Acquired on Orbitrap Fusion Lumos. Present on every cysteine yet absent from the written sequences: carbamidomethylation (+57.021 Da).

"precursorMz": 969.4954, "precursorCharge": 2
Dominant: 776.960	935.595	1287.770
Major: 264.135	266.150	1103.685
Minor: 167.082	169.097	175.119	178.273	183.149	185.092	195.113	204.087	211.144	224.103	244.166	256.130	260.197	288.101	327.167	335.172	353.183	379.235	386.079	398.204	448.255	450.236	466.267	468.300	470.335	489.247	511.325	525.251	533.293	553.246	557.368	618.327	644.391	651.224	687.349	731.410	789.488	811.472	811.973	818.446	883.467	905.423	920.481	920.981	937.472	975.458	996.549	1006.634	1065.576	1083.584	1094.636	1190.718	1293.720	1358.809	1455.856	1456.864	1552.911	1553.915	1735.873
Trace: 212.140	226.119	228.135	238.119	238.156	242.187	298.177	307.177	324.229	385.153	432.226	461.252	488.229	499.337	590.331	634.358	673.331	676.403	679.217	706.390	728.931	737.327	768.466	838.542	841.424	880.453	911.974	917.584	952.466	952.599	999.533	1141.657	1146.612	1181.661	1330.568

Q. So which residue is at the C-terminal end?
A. K (lysine).

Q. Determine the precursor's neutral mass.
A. 1936.976 Da, obtained as 2 × (m/z − 1.00728).

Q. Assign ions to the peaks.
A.
- y2 +IK, 260.197
- y4 +PI, 470.335
- y5 +S, 557.368
- y8 +PAI, 838.542
- y9 +P, 935.595
- y9^2+, 468.300
- y10 +A, 1006.634
- y11 +P, 1103.685
- y12 +S, 1190.718
- y13 +P, 1287.770
- y13^2+, 644.391
- y14 +A, 1358.809
- y15 +P, 1455.856
- y16 +P, 1552.911
- y16^2+, 776.960
- b3 +M(ox)AS(ph), 386.079
- b6 +PPA, 651.224
- y2-18, 242.187
- y9-18, 917.584
- y17-98^2+, 811.472
- b3-98, 288.101
- b4-98, 385.153
- b6-98, 553.246
- b8-98, 737.327
- b10-98, 905.423
- internal PS-18, 167.082
- internal PA, 169.097
- internal PI-28, 183.149
- internal PS, 185.092
- internal PP, 195.113
- internal PI, 211.144
- internal APS-18, 238.119
- internal APS, 256.130
- internal PPA, 266.150
- internal ISP, 298.177
- internal PII, 324.229
- internal PAPS, 353.183
- internal PPAI, 379.235
- internal PPAPS, 450.236
- internal PPAIS, 466.267
- y17-98^2+ isotope, 811.973
- y15 isotope, 1456.864
- y16 isotope, 1553.915

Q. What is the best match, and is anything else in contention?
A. M(ox)AS(ph)PPAPSPAPPAISPIIK (prob. 99%)